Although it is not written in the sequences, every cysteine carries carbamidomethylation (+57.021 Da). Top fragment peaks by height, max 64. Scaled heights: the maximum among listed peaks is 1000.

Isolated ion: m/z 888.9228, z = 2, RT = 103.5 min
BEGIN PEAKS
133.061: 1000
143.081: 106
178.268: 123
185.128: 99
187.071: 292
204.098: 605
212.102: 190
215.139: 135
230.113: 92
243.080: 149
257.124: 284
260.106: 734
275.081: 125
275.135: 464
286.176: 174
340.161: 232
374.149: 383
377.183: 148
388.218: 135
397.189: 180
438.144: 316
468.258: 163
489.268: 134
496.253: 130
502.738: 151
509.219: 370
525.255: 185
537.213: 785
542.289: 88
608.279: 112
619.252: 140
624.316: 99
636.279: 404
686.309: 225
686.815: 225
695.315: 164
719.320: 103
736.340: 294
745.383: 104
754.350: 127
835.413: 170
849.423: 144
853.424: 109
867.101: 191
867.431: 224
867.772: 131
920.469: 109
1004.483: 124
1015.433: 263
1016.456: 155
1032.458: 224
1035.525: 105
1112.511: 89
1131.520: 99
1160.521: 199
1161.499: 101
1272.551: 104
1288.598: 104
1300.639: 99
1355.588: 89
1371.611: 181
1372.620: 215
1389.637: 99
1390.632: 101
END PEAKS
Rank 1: VCNYVN(-nh3)WIQQTIAAN, medium, 70%
Assigned peaks:
BEGIN PEAKS
133.061: 1000 = y1
143.081: 106 = int. AA
178.268: 123 = ?
185.128: 99 = int. IA
187.071: 292 = y2-NH3
204.098: 605 = y2
212.102: 190 = int. QT-H2O
215.139: 135 = int. TI
230.113: 92 = int. QT
243.080: 149 = ?
257.124: 284 = y3-H2O
260.106: 734 = b2
275.081: 125 = int. CN
275.135: 464 = y3
286.176: 174 = int. TIA
340.161: 232 = ?
374.149: 383 = b3
377.183: 148 = int. NYV
388.218: 135 = y4
397.189: 180 = int. N(-nh3)WI
438.144: 316 = int. CNY
468.258: 163 = ?
489.268: 134 = y5
496.253: 130 = int. VN(-nh3)WI
502.738: 151 = ?
509.219: 370 = a4
525.255: 185 = ?
537.213: 785 = b4
542.289: 88 = ?
608.279: 112 = ?
619.252: 140 = b5-NH3
624.316: 99 = ?
636.279: 404 = b5
686.309: 225 = ?
686.815: 225 = ?
695.315: 164 = ?
719.320: 103 = ?
736.340: 294 = ?
745.383: 104 = y7
754.350: 127 = ?
835.413: 170 = ?
849.423: 144 = ?
853.424: 109 = ?
867.101: 191 = ?
867.431: 224 = ?
867.772: 131 = ?
920.469: 109 = ?
1004.483: 124 = ?
1015.433: 263 = b8-NH3
1016.456: 155 = ?
1032.458: 224 = b8
1035.525: 105 = ?
1112.511: 89 = ?
1131.520: 99 = ?
1160.521: 199 = b9
1161.499: 101 = ?
1272.551: 104 = ?
1288.598: 104 = ?
1300.639: 99 = ?
1355.588: 89 = ?
1371.611: 181 = b11-H2O
1372.620: 215 = b11-H2O iso1
1389.637: 99 = b11
1390.632: 101 = b11 iso1
END PEAKS

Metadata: The sample material stems from Homo sapiens. Sample details: strain: IM-9; material: cells; genotype: overexpression of HA-PTTG1; treatment: anti-HA immunoprecipitation (bait HA-PTTG1); extract: anti-HA agarose immunoprecipitate, SDS-PAGE gel bands. Proteolysis: trypsin. Mass spectrometer LTQ Orbitrap, fragmentation HCD.